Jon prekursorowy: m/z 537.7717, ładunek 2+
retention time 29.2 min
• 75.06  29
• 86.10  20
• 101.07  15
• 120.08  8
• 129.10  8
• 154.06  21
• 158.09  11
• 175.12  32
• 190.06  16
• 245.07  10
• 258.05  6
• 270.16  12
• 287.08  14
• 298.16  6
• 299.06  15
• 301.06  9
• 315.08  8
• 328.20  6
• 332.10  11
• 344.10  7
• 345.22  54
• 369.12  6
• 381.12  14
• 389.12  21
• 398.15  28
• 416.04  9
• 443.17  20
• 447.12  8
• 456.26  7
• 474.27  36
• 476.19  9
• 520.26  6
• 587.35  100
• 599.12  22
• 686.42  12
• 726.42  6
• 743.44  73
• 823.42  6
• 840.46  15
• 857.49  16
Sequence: [Carbamidomethyl]-C[Carbamidomethyl]NGVLEGIR - 0.90
Modifications: carbamidomethylation on the N-terminus and carbamidomethylation on C1
Intensity explained: 61%
Bonds covered: 7 of 8
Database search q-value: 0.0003
Residues the ladder does not order: G7-I8
Fragment matches: 86.10: imm. L/I; 158.09: y1-NH3; 175.12: y1; 190.06: a1; 315.08: b2-NH3; 328.20: y3-NH3; 332.10: b2; 345.22: y3; 389.12: b3; 456.26: y4-H2O; 474.27: y4; 587.35: y5; 686.42: y6; 726.42: y7-NH3; 743.44: y7; 840.46: y8-NH3; 857.49: y8

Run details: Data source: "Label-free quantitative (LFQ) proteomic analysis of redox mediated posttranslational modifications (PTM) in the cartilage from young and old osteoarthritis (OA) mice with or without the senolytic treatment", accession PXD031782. Material from Mus musculus was analysed. Sample details: strain: C57BL/6; material: knee joint cartilage; health: osteoarthritis (anterior cruciate ligament transection). Protein digestion was performed with trypsin. Instrument for these spectra: Q Exactive HF.